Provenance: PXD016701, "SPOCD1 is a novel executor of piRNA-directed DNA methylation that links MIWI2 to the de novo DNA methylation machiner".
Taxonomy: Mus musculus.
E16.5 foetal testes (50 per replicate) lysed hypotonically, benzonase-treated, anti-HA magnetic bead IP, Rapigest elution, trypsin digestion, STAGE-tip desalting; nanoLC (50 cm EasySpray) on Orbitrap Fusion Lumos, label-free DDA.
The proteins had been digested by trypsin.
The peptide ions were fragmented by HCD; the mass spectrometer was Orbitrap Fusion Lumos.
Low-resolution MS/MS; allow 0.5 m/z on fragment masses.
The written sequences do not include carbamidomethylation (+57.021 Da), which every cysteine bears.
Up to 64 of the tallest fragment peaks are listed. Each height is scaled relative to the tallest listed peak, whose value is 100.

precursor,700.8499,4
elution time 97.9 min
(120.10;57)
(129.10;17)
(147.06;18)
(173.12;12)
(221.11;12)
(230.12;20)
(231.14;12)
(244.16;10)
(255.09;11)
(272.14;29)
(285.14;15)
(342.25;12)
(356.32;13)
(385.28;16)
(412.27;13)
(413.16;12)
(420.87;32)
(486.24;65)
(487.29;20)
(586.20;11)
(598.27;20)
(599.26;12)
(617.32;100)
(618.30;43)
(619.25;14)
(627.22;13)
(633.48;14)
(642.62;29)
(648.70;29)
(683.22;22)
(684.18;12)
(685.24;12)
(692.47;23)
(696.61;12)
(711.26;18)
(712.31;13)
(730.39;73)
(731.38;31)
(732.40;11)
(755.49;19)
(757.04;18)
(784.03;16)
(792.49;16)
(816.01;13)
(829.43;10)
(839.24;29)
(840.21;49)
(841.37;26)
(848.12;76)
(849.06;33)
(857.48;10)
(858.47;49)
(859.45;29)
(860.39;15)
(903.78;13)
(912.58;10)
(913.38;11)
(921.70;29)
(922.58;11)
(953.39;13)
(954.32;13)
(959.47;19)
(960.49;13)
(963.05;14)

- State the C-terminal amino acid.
  R (arginine).

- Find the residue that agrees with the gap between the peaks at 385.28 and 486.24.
  For a gap of 100.96, the match is threonine (T), with residue mass 101.05.

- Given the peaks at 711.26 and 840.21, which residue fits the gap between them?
  The residue matching the gap of 128.95 is glutamate (E), residue mass 129.04.

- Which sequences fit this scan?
  #1 M(ox)HQGQLEIDKSPEGQFTQLMTLPR 99%

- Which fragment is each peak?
  120.10: imm F
255.09: y2-NH3
272.14: y2
285.14: b2
356.32: b6++
385.28: y3
420.87: b7++
486.24: y4
487.29: y4 M+1
598.27: b5
617.32: y5
618.30: y5 M+1
696.61: p-H2O++++
711.26: b6
730.39: y6
731.38: y6 M+1
755.49: b13++
784.03: b14++
840.21: b7
841.37: b7 M+1
848.12: b15++
858.47: y7
859.45: y7 M+1
912.58: b16-H2O++
921.70: b16++
953.39: b8
959.47: y8
960.49: y8 M+1
963.05: b17-H2O++

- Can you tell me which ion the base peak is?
  That's y5 at m/z 617.32, in other words the last 5 residues (MTLPR), charge 1+.

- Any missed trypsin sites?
  The number of missed sites is 1: after K10.

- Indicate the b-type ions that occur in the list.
  b2, b5, b6, b7, b8, b13, b14, b15 and b16.